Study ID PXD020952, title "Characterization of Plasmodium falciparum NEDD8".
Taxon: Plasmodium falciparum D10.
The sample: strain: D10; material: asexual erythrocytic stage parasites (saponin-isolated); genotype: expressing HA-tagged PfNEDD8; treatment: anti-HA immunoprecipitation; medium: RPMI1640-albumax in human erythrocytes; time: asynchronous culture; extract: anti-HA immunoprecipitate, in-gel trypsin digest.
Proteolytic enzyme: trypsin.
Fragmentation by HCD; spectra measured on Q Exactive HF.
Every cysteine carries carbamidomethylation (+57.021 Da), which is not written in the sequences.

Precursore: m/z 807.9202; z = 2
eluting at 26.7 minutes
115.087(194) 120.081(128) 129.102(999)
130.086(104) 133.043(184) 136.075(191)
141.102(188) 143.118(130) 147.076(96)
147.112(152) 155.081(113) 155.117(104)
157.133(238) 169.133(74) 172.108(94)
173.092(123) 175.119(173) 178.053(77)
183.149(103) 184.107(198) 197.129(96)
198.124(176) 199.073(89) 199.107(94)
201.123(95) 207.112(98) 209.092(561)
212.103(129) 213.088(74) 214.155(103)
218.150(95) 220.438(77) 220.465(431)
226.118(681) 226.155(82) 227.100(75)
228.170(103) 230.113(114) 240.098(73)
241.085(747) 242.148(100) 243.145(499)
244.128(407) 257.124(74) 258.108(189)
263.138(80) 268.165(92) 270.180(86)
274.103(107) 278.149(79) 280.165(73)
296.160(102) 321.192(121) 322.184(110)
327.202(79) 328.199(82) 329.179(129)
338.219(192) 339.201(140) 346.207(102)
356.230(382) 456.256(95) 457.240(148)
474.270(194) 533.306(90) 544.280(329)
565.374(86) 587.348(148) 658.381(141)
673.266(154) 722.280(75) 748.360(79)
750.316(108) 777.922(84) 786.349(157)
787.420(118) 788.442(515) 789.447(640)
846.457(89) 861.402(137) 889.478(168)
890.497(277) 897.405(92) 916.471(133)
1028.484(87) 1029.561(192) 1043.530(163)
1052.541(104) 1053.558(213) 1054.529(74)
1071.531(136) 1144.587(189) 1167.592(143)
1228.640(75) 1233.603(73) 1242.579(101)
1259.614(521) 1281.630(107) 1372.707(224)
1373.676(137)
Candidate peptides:
#1 NKLN[Deamidated]DLEEALQQAK: 0.99
Mods: deamidation on N4; Theoretical neutral mass: 1613.8261 Da; Matched intensity: 34%; Backbone bonds with an ion: 12 of 13; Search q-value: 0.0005; From protein: Keratin, type II cytoskeletal 2 epidermal (KRT2, P35908); Residues: 440-453; Organism: Homo sapiens; Residues the ladder does not order: N1-K2
Fragment ions: 129.10 [y(1)-18], 130.09 [y(1)-17], 147.11 [y(1)], 201.12 [y(2)-17], 218.15 [y(2)], 226.12 [b(2)-17], 243.15 [b(2)], 328.20 [y(3)-18], 329.18 [y(3)-17], 338.22 [b(3)-18], 339.20 [b(3)-17], 346.21 [y(3)], 356.23 [b(3)], 456.26 [y(4)-18], 457.24 [y(4)-17], 474.27 [y(4)], 587.35 [y(5)], 658.38 [y(6)], 787.42 [y(7)], 916.47 [y(8)], 1028.48 [b(9)], 1029.56 [y(9)], 1144.59 [y(10)], 1242.58 [y(11)-17], 1259.61 [y(11)], 1372.71 [y(12)]